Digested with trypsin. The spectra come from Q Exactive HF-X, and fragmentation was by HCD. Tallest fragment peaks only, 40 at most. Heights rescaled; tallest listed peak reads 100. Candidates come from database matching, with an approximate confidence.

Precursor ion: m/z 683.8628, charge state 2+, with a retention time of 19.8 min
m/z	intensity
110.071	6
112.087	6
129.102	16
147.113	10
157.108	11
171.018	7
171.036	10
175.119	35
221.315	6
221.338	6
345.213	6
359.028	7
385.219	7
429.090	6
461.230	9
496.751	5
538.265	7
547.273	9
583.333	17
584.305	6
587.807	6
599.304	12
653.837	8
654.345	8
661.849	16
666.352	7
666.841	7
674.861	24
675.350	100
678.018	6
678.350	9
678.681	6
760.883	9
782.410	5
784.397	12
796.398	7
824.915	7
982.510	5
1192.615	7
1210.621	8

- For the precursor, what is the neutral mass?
  The calculation (m/z − 1.00728) × 2 returns 1365.711 Da.

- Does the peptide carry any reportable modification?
  No, none to report.

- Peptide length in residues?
  A total of 12 residues.

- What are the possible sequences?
  1. RVEVNGEHATVR	0.99

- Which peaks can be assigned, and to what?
  p-17^2 = 675.350, y_1 = 175.119, p-18^2 = 674.861, y_5 = 583.333, b_7 = 784.397, y_1-18 = 157.108, b_8^2 = 461.230, b_10^2 = 547.273, y_11 = 1210.621, b_11 = 1192.615, b_3 = 385.219, b_10-18^2 = 538.265, imm. R-17 = 112.087, b_11-18^2 = 587.807, imm. H = 110.071, y_9 = 982.510, b_9^2 = 496.751

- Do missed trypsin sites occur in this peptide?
  Yes, 1; the enzyme did not cut after R1.

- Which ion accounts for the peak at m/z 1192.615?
  The peak at m/z 1192.615 is b_11: the first 11 residues (RVEVNGEHATV), charge 1+.

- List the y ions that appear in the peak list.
  y1, y5, y9 and y11.